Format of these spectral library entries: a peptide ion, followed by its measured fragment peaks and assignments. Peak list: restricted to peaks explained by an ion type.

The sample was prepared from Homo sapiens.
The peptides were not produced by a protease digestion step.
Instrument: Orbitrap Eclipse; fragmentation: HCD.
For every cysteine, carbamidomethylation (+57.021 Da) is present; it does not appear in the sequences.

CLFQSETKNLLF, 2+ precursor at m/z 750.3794
120.079: 175 = F immonium
133.041: 89 = a1
166.085: 100 = y1
230.150: 64 = int TK
246.126: 999 = a2
274.121: 477 = b2
276.132: 96 = int FQ
279.169: 149 = y2
421.191: 198 = b3
549.254: 77 = b4
554.760: 202 = b9++
611.306: 160 = b10++
951.522: 111 = y8
994.476: 100 = b8
1061.560: 65 = y9-H2O
1062.561: 105 = y9-NH3
1079.563: 55 = y9
1091.477: 63 = b9-NH3
1108.509: 184 = b9
1204.558: 46 = b10-NH3
1221.596: 249 = b10
1226.643: 141 = y10
Assignment confidence: 0.99